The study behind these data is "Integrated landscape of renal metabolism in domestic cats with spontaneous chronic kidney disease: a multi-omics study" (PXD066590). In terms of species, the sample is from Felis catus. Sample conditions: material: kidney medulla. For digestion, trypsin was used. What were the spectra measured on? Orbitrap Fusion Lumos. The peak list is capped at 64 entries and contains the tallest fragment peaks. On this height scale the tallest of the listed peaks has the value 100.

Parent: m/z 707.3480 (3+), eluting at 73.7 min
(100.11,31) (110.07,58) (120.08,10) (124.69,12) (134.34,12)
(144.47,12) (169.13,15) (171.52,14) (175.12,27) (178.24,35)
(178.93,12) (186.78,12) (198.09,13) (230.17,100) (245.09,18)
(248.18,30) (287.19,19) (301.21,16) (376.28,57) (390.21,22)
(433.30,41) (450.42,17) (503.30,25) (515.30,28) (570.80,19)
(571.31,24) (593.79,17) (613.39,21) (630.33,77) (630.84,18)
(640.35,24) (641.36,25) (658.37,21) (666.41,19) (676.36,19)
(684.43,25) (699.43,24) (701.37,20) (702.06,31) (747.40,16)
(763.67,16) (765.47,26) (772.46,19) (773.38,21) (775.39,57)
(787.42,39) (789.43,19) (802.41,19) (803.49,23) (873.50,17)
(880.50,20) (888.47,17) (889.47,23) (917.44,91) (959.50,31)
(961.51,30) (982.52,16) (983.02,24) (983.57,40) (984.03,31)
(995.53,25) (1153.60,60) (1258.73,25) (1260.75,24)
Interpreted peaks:
175.12: y1
390.21: y3
503.30: y4
640.35: y5
787.42: y6
888.47: y7
959.50: y8
515.30: b3
630.33: b4
701.37: b5
802.41: b6
917.44: b7
593.79: y10-17(2+)
110.07: imm(H)
120.08: imm(F)
230.17: intact tag
Best hit: [TMT6plex]-DGLDATDPM[Oxidation]ATFHLSQR (high, 99%)
Mods: a TMT 6/10/11-plex tag on the N-terminus and oxidation on M9 | Elemental formula: C87[13C]4H143N24[15N]O31S | Theoretical neutral mass: 2119.0207 Da | Error: +0.7 ppm | Share of listed intensity explained: 35% | Bonds covered: 12 of 16 | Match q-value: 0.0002 | Measured neutral mass: 2119.022 Da | Order taken from the database: D1-L3, P8-M9, S15-Q16